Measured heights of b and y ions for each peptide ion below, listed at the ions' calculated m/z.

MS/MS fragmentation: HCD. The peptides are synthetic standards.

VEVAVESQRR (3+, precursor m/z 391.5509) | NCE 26
175.119	3	y(1)
229.118	18	b(2)
273.659	3	y(4) 2+
328.187	1	b(3)
338.180	2	y(5) 2+
387.714	5	y(6) 2+
399.224	1	b(4)
423.233	24	y(7) 2+
472.767	100	y(8) 2+
537.289	62	y(9) 2+
546.311	1	y(4)
675.353	1	y(5)
774.422	1	y(6)
845.459	1	y(7)

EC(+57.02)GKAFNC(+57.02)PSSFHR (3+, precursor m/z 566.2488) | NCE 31
156.593	1	y(2) 2+
175.119	11	y(1)
230.127	1	y(3) 2+
273.643	2	y(4) 2+
290.081	5	b(2)
312.178	6	y(2)
317.159	1	y(5) 2+
365.685	27	y(6) 2+
404.176	1	b(7) 2+
445.701	9	y(7) 2+
459.246	10	y(3)
484.192	1	b(8) 2+
502.722	1	y(8) 2+
546.278	24	y(4)
576.256	2	y(9) 2+
611.775	3	y(10) 2+
633.310	34	y(5)
675.822	2	y(11) 2+
693.302	2	b(6)
704.333	17	y(12) 2+
730.363	100	y(6)
761.814	1	b(13) 2+
784.348	4	y(13) 2+
807.345	4	b(7)
890.394	8	y(7)
967.376	2	b(8)
1004.437	3	y(8)
1151.505	2	y(9)
1222.542	2	y(10)

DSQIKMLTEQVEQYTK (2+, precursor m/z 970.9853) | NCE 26
147.113	11	y(1)
248.160	34	y(2)
331.125	78	b(3)
411.224	30	y(3)
444.209	83	b(4)
539.282	36	y(4)
572.304	6	b(5)
668.325	38	y(5)
685.337	14	y(11) 2+
703.344	66	b(6)
749.385	61	y(12) 2+
765.877	4	b(13) 2+
767.393	20	y(6)
805.927	35	y(13) 2+
816.428	59	b(7)
847.409	7	b(14) 2+
869.956	5	y(14) 2+
895.452	37	y(7)
897.933	6	b(15) 2+
913.472	90	y(15) 2+
917.476	13	b(8)
1024.495	36	y(8)
1046.519	15	b(9)
1125.542	86	y(9)
1174.577	7	b(10)
1238.626	84	y(10)
1273.646	13	b(11)
1369.667	100	y(11)
1402.688	17	b(12)
1497.762	38	y(12)
1530.747	5	b(13)

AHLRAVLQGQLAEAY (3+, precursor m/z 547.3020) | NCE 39
182.081	100	y(1)
209.103	20	b(2)
253.118	22	y(2)
275.166	2	b(5) 2+
322.187	5	b(3)
324.701	9	b(6) 2+
381.243	11	b(7) 2+
445.272	42	b(8) 2+
473.783	29	b(9) 2+
478.288	4	b(4)
537.812	53	b(10) 2+
549.326	3	b(5)
594.354	12	b(11) 2+
629.873	2	b(12) 2+
648.394	15	b(6)
751.362	7	y(7)
761.478	22	b(7)
889.537	11	b(8)
946.558	15	b(9)
1074.617	19	b(10)
1187.701	1	b(11)

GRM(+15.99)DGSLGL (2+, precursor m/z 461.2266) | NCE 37
132.102	100	y(1)
189.123	85	y(2)
214.130	6	b(2)
238.600	1	b(4) 2+
267.110	1	b(5) 2+
302.207	2	y(3)
310.626	2	b(6) 2+
361.165	3	b(3)
476.192	18	b(4)
533.214	12	b(5)
620.246	58	b(6)
708.323	3	y(7)
733.330	16	b(7)
790.351	18	b(8)

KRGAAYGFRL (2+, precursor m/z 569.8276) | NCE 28
132.102	12	y(1)
285.203	44	b(2)
426.230	11	b(8) 2+
484.299	7	b(5)
492.293	11	y(4)
504.280	100	b(9) 2+
505.780	83	y(9) 2+
647.362	15	b(6)
726.393	7	y(6)
797.430	10	y(7)
851.452	19	b(8)
854.452	95	y(8)

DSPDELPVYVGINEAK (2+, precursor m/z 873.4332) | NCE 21
147.113	1	y(1)
203.066	1	b(2)
218.150	1	y(2)
300.119	1	b(3)
415.146	1	b(4)
461.235	3	y(4)
544.189	12	b(5)
545.301	2	y(10) 2+
574.320	1	y(5)
601.843	1	y(11) 2+
631.341	12	y(6)
657.273	38	b(6)
730.409	4	y(7)
754.325	1	b(7)
772.404	53	y(14) 2+
815.920	2	y(15) 2+
853.394	3	b(8)
893.473	7	y(8)
992.541	2	y(9)
1016.457	3	b(9)
1089.594	100	y(10)
1115.526	6	b(10)
1172.547	1	b(11)
1202.678	11	y(11)
1285.631	1	b(12)
1331.721	2	y(12)
1446.747	2	y(13)
1528.717	1	b(14)
1543.800	1	y(14)
1599.754	1	b(15)

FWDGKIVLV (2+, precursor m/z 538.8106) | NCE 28
118.086	39	y(1)
231.170	38	y(2)
334.155	46	b(2)
743.466	100	y(7)
747.382	37	b(6)
846.451	80	b(7)
959.535	26	b(8)

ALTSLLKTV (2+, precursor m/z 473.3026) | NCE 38
118.086	18	y(1)
185.128	100	b(2)
219.134	37	y(2)
286.176	13	b(3)
330.718	1	y(6) 2+
347.229	82	y(3)
373.208	4	b(4)
414.763	1	b(8) 2+
460.313	29	y(4)
486.292	4	b(5)
573.397	11	y(5)
599.376	1	b(6)
660.429	15	y(6)
761.477	9	y(7)
828.519	2	b(8)